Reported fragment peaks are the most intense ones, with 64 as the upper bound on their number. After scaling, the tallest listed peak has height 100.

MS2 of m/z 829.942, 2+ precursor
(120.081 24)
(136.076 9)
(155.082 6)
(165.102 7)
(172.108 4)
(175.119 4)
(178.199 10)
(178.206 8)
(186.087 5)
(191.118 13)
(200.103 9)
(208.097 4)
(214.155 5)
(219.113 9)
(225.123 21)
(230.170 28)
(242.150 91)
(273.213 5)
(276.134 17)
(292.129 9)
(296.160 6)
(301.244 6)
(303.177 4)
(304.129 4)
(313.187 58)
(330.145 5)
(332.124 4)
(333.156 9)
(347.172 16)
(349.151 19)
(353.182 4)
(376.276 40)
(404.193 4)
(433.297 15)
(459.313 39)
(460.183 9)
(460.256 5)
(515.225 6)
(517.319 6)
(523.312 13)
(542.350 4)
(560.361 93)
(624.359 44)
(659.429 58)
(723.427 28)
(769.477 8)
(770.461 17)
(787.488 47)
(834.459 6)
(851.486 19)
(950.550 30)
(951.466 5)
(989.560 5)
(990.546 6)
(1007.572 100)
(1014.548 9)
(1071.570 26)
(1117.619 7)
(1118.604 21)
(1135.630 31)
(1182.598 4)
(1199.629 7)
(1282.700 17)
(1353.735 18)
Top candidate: LQAFQGYQVTM(ox)K(tmt) (prob. 99%)
Mods: oxidation on M11 and a TMT 6/10/11-plex tag on K12 | Molecular formula: C72[13C]4H120N17[15N]O21S | Protein: Ornithine transcarbamylase, mitochondrial (Otc, P11725) | Species: Mus musculus
Fragment ions:
imm F	120.08
imm Y	136.08
a(2)+	214.16
b(2)-NH3+	225.12
tag ion	230.17
b(2)+	242.15
b(3)-NH3+	296.16
b(3)+	313.19
internal-FQG	333.16
internal-QAF	347.17
internal-QGY	349.15
y(1)+	376.28
internal-AFQG	404.19
y(2)-CH4SO+	459.31
b(4)+	460.26
y(2)+	523.31
y(3)-CH4SO+	560.36
y(3)+	624.36
y(4)-CH4SO+	659.43
y(4)+	723.43
y(5)-CH4SO+	787.49
y(5)-NH3+	834.46
y(5)+	851.49
y(6)-CH4SO+	950.55
y(7)-CH4SO+	1007.57
y(6)+	1014.55
y(7)+	1071.57
y(8)-CH4SO+	1135.63
y(8)-NH3+	1182.60
y(8)+	1199.63
y(9)-CH4SO+	1282.70
y(10)-CH4SO+	1353.74

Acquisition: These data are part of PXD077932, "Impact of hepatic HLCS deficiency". Material from Mus musculus was analysed. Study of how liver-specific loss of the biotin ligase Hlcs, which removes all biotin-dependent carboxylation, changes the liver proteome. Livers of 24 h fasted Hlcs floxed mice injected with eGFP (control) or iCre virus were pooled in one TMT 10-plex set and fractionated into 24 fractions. The proteins had been digested by trypsin. Precursors were fragmented using HCD; instrument: Orbitrap Fusion Lumos.